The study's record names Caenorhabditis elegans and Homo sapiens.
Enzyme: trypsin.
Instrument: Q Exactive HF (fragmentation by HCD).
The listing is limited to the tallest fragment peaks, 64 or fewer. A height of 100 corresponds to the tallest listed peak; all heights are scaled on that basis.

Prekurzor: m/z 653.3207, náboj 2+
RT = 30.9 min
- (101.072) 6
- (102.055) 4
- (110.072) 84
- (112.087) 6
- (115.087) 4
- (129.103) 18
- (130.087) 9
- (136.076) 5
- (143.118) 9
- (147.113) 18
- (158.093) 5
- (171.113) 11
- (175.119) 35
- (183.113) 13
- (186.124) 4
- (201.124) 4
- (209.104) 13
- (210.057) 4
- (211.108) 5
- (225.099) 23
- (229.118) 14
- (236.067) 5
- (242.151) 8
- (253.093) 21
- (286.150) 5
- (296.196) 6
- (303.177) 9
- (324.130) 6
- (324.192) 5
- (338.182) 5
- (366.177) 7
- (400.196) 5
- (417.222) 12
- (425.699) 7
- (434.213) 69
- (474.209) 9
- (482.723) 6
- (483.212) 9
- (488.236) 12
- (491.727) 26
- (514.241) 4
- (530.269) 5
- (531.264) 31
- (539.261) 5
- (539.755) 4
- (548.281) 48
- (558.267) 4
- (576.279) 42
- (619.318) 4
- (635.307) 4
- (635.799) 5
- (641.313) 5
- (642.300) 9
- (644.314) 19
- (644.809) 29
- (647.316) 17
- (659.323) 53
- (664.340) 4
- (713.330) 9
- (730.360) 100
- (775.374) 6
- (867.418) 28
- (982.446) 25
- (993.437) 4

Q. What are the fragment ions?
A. y1 +R = 175.119, y2 +Q = 303.177, y3 +N = 417.222, y4 +N = 531.264, y5 +Q = 659.323, y6 +A = 730.360, y7 +H = 867.418, y7++ = 434.213, y8 +D = 982.446, y8++ = 491.727, b2 +(pyro)-QV = 211.108, b3 +I = 324.192, b5 +DH = 576.279, b6 +A = 647.316, b7 +Q = 775.374, y1-NH3 = 158.093, y2-NH3 = 286.150, y3-NH3 = 400.196, y4-NH3 = 514.241, y5-NH3 = 642.300, y6-NH3 = 713.330, y7-NH3++ = 425.699, y8-H2O++ = 482.723, y8-NH3++ = 483.212, y9-H2O++ = 539.261, y9-NH3++ = 539.755, b5-H2O = 558.267, a2 = 183.113, a3 = 296.196, a5 = 548.281, a6 = 619.318, parent-H2O++ = 644.314, parent-NH3++ = 644.809, internal ID-CO = 201.124, internal HA = 209.104, internal DH-CO = 225.099, internal ID = 229.118, internal DH = 253.093, internal DHA = 324.130, internal IDH = 366.177, immonium Q = 101.072, immonium H = 110.072, immonium R-NH3 = 112.087

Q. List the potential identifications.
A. (pyro)-QVIDHAQNNQR, firm

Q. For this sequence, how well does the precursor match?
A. The calculated value is m/z 653.3184, and the resulting error is +3.6 ppm.